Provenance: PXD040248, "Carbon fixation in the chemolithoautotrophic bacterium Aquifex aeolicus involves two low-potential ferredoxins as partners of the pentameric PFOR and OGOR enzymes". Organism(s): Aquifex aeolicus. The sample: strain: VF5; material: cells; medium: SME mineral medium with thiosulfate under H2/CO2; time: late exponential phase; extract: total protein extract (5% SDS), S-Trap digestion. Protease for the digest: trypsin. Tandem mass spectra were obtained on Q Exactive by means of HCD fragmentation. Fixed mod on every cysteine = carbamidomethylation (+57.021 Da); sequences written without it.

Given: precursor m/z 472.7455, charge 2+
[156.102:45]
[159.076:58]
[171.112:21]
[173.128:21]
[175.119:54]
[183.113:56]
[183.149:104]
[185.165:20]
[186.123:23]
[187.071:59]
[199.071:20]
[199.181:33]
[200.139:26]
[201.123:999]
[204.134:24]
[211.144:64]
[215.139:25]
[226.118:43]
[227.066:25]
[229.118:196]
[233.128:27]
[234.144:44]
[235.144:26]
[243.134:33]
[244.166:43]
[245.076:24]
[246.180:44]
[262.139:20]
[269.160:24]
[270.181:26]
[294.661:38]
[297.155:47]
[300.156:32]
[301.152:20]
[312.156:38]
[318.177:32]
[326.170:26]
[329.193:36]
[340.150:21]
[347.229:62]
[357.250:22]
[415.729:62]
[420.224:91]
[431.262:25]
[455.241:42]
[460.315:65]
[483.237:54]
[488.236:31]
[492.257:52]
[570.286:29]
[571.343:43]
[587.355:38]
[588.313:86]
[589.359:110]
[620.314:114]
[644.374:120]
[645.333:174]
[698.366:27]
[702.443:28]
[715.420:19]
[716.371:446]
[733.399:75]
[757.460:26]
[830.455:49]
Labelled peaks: 234.144 y2 +SK | 420.224 y3 +W | 588.313 y5 +PA | 294.661 y5(2+) | 645.333 y6 +G | 716.371 y7 +A | 229.118 b2 +DI | 300.156 b3 +A | 698.366 y7-18 | 201.123 a2 | 226.118 int. AGP | 297.155 int. AGPA
First choice: DIAGPAWSK (confidence 0.98)
Mods: none | Calculated mass: 943.4763 Da | Intensity explained: 50% | From protein: Probable cytosol aminopeptidase (pepA, O67868) | Taxon: Aquifex aeolicus | Neutral mass: 943.476 Da | Order taken from the database: D1-I2, P5-A6, S8-K9